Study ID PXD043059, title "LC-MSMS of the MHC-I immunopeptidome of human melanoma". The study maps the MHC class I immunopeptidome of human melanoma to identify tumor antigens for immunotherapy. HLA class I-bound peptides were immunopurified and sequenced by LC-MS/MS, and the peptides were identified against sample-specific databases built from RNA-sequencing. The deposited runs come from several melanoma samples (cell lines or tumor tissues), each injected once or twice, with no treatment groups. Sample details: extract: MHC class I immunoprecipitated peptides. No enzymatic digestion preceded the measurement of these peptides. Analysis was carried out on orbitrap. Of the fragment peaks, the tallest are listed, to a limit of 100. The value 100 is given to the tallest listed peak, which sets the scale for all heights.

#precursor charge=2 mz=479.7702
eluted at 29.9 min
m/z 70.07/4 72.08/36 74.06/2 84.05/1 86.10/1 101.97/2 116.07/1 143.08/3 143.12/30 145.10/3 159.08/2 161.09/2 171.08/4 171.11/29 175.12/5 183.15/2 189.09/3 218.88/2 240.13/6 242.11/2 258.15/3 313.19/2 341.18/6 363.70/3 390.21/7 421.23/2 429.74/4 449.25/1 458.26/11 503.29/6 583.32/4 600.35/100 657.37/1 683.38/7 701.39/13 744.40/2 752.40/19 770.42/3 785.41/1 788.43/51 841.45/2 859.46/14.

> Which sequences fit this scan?
VASTPISQR (high)

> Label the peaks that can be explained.
* 600.35 = y5
* 788.43 = y7
* 72.08 = immonium V
* 143.12 = a2
* 171.11 = b2
* 859.46 = y8
* 701.39 = y6
* 390.21 = y3
* 683.38 = y6-18
* 240.13 = b3-18
* 503.29 = y4
* 341.18 = b4-18
* 175.12 = y1
* 171.08 = int(ST-18)
* 583.32 = y5-17
* 70.07 = immonium P
* 770.42 = y7-18
* 258.15 = b3
* 189.09 = int(ST)
* 161.09 = int(ST-28)
* 841.45 = y8-18
* 74.06 = immonium T
* 421.23 = y8-18^2+
* 159.08 = int(AS)
* 84.05 = immonium Q-17
* 86.10 = immonium L/I